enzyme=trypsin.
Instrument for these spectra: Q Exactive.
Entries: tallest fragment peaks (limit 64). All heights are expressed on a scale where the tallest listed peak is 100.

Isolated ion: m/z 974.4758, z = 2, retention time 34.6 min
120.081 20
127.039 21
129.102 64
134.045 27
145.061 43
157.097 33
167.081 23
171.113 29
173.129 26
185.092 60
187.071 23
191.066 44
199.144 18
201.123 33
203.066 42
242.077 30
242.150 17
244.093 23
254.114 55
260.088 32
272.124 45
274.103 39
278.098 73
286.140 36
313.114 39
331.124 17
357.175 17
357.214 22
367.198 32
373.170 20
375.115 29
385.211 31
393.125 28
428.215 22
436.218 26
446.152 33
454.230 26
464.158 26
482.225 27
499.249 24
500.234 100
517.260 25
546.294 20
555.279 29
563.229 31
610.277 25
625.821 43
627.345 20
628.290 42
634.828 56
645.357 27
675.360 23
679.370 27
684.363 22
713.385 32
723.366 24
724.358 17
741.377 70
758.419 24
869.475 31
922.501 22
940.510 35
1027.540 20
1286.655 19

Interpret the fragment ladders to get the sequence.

The precursor has m/z 974.4758 and charge 2+, which gives a neutral mass of 1946.937 Da.

Take water plus a proton (19.018) as the start and read the y series from the C-terminus:
y1 134.045: +115.027 = D
y2 191.066: +57.021 = G
y3 278.098: +87.032 = S
y4 393.125: +115.027 = D
y5 464.158: +71.033 = A
y6 563.229: +99.071 = V
Whole peptide (MH+) minus the last y ion: 1384.72 = an open gap

b ladder as read from the N-terminus, with a proton (1.007) as the base:
b2 185.092: +184.085 = maybe P + S; order not shown
b3 272.124: +87.032 = S
b4 385.211: +113.087 = L/I
b5 500.234: +115.023 = D
b6 628.290: +128.056 = Q
b7 741.377: +113.087 = L/I
b8 869.475: +128.098 = K
b9 940.510: +71.035 = A
b10 1027.540: +87.030 = S
b(n) 1286.655: +259.115 = maybe C + R, or M + Q; order not shown

The complement of y 563.229 lies 99.07 from b 1286.655: V

So far the sequence reads {184.085}SLDQLKAS{259.115}VVADSGD, with masses in place of the unread parts. Each L may be isoleucine.

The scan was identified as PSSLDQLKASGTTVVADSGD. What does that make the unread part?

PS weighs 184.085, for the gap of 184.085.
GTT weighs 259.117, for the gap of 259.115.
The peptide's calculated mass is 1946.943 Da.

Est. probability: 99%
Interpreted peaks:
m/z 134.045: y1
m/z 191.066: y2
m/z 278.098: y3
m/z 393.125: y4
m/z 464.158: y5
m/z 563.229: y6
m/z 185.092: b2
m/z 272.124: b3
m/z 385.211: b4
m/z 500.234: b5
m/z 628.290: b6
m/z 741.377: b7
m/z 869.475: b8
m/z 940.510: b9
m/z 1027.540: b10
m/z 1286.655: b13
m/z 260.088: y3-H2O
m/z 375.115: y4-H2O
m/z 446.152: y5-H2O
m/z 167.081: b2-H2O
m/z 254.114: b3-H2O
m/z 367.198: b4-H2O
m/z 482.225: b5-H2O
m/z 610.277: b6-H2O
m/z 723.366: b7-H2O
m/z 724.358: b7-NH3
m/z 922.501: b9-H2O
m/z 634.828: b13-H2O²⁺
m/z 684.363: b14-H2O²⁺
m/z 157.097: a2
m/z 357.214: a4
m/z 713.385: a7
m/z 145.061: SG internal
m/z 171.113: VA internal
m/z 173.129: SL-CO internal
m/z 187.071: AD internal
m/z 199.144: VV internal
m/z 201.123: SL internal
m/z 203.066: DS internal
m/z 242.150: QL internal
m/z 244.093: DQ internal
m/z 274.103: ADS internal
m/z 286.140: VAD internal
m/z 331.124: ADSG internal
m/z 357.175: LDQ internal
m/z 373.170: VADS internal